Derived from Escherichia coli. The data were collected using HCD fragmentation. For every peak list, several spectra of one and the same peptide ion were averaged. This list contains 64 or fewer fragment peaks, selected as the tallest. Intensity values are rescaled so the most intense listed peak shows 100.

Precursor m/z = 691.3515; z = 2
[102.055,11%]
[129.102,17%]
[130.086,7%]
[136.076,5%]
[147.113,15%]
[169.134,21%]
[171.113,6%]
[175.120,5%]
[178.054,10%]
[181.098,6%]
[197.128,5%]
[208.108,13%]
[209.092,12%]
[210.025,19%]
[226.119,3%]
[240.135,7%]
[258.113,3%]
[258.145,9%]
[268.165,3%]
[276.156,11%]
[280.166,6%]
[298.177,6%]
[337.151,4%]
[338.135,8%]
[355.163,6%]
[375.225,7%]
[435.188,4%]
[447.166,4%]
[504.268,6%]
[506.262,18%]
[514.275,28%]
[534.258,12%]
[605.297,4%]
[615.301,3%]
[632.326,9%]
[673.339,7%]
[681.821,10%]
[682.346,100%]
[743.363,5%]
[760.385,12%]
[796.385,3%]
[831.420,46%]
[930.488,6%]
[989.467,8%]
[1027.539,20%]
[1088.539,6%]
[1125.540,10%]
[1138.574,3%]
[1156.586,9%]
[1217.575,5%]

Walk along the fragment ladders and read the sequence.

Converting the precursor at m/z 691.3515 (2+) to neutral mass gives 1380.688 Da.

The y-ion series, read from the C-terminus, with a start of 19.018 (water plus a proton):
y1 147.113: +128.095 = K
y2 276.156: +129.043 = E
y3 375.225: +99.069 = V
y4 504.268: +129.043 = E
y5 632.326: +128.058 = Q
y6 760.385: +128.059 = Q
y7 831.420: +71.035 = A
y8 930.488: +99.068 = V
y9 1027.539: +97.051 = P
y10 1156.586: +129.047 = E
From the last y ion to the intact peptide (MH+): 225.11 = a gap consistent with P + Q

For the b series, read from the N-terminus and start from a proton (1.007):
b2 226.119: +225.112 = a gap consistent with P + Q
b3 355.163: +129.044 = E

Putting the steps together: <225.112>EPVAQQEVEK. This is not a full sequence.

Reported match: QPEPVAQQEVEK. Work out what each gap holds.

The gap of 225.112 is QP, calculated 225.111.
Its calculated mass is 1380.689 Da, and the precursor gives 1380.688.

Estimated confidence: almost certain, 99%
Fragment matches:
m/z 102.055: immonium E
m/z 129.102: y1-H2O+
m/z 130.086: y1-NH3+
m/z 147.113: y1+
m/z 169.134: internal PV-CO
m/z 171.113: internal VA
m/z 197.128: internal PV
m/z 208.108: b2-H2O+
m/z 209.092: b2-NH3+
m/z 226.119: b2+
m/z 258.113: internal QE
m/z 258.145: y2-H2O+
m/z 268.165: internal PVA
m/z 276.156: y2+
m/z 337.151: b3-H2O+
m/z 338.135: b3-NH3+
m/z 355.163: b3+
m/z 375.225: y3+
m/z 435.188: b4-NH3+
m/z 504.268: y4+
m/z 514.275: y9++
m/z 534.258: b5-NH3+
m/z 605.297: b6-NH3+
m/z 615.301: y5-NH3+
m/z 632.326: y5+
m/z 682.346: prec-H2O++
m/z 743.363: y6-NH3+
m/z 760.385: y6+
m/z 831.420: y7+
m/z 930.488: y8+
m/z 989.467: b9-H2O+
m/z 1027.539: y9+
m/z 1088.539: b10-H2O+
m/z 1138.574: y10-H2O+
m/z 1156.586: y10+
m/z 1217.575: b11-H2O+